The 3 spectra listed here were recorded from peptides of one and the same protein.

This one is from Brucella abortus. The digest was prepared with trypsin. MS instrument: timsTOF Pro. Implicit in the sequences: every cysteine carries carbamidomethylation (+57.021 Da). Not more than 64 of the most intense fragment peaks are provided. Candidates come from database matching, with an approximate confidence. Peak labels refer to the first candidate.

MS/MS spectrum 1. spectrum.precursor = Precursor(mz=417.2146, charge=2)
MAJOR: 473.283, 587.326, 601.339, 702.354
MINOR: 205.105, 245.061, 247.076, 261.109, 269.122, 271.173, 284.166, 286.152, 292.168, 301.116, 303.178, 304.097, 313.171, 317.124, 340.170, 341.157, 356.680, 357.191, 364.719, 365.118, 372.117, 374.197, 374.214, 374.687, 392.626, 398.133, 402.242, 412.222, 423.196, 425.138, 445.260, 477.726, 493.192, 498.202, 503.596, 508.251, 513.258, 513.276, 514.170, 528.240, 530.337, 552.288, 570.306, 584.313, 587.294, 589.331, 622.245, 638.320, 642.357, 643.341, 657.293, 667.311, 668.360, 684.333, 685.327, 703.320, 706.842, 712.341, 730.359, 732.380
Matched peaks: 303.18 y2 | 374.21 y3 | 473.28 y4 | 601.34 y5 | 732.38 y6 | 286.15 y2-17 | 357.19 y3-17 | 584.31 y5-17
Candidates:
* TMQVAQR, highly likely

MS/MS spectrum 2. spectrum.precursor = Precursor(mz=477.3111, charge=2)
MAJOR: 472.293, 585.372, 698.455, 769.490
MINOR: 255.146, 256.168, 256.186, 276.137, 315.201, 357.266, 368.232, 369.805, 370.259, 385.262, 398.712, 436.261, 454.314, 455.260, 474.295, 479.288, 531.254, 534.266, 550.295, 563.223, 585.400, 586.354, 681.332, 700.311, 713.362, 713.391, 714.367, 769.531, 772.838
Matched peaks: 385.26 y3 | 472.29 y4 | 585.37 y5 | 698.46 y6 | 769.49 y7 | 256.17 b3 | 255.15 y2-17 | 368.23 y3-17 | 455.26 y4-17
Candidates:
* AIALLSLPR, almost certain

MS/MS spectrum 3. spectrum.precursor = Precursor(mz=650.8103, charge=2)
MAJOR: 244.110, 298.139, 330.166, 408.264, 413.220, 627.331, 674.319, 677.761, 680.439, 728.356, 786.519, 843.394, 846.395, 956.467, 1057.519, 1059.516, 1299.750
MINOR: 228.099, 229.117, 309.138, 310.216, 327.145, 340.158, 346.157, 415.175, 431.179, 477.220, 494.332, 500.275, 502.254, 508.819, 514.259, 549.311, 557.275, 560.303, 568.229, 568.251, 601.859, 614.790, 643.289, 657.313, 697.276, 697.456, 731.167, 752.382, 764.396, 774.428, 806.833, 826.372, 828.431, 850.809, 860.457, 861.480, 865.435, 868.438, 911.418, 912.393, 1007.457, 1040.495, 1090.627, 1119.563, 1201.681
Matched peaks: 413.22 y3 | 728.36 y6 | 843.39 y7 | 956.47 y8 | 1057.52 y9 | 244.11 b2 | 674.32 b6 | 826.37 y7-17 | 1040.50 y9-17 | 327.15 b3-18 | 1007.46 b9-18 | 330.17 int. TLD | 431.18 int. DTVD
Candidates:
* GWTLDTVDHEK, almost certain

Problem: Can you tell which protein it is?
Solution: DNA topoisomerase 1 (topA, Q578A3).

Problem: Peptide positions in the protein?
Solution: TMQVAQR (280-286), GWTLDTVDHEK (692-702), AIALLSLPR (703-711).

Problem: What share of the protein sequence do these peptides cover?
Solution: Sequence coverage is 3% (27 of 877 residues).